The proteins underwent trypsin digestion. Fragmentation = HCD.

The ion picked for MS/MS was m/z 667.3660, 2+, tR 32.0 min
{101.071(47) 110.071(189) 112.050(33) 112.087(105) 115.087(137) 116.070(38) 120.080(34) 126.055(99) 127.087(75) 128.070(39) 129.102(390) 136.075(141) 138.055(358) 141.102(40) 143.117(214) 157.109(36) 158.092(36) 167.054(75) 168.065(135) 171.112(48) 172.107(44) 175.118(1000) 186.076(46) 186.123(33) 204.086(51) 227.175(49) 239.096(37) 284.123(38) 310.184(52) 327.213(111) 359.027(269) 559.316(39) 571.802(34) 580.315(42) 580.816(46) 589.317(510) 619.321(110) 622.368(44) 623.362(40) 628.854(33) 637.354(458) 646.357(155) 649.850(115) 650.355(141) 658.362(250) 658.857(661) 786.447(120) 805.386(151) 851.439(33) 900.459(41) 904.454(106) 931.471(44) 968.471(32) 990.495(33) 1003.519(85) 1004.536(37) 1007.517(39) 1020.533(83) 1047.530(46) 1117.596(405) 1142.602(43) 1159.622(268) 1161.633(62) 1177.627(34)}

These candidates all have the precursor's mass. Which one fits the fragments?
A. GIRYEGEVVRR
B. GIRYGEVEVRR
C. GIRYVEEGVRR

Option A, GIRYEGEVVRR. How many b and y ions match? 10 for A, 8 for B and 8 for C.

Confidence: 90%
Fragment annotation: y1+ = 175.118, parent-NH3++ = 658.857, b10+ = 1159.622, parent-H2O++ = 658.362, a2+ = 143.117, b7+ = 805.386, imm. Y = 136.075, b3+ = 327.213, b5+ = 619.321, b8+ = 904.454, imm. R-NH3 = 112.087, b9+ = 1003.519, b3-NH3+ = 310.184, b2+ = 171.112, b10++ isotope = 580.816, b10-NH3+ = 1142.602, b10++ = 580.315, y8+ = 1007.517, y1-H2O+ = 157.109, y1-NH3+ = 158.092, b10-NH3++ = 571.802, y8-NH3+ = 990.495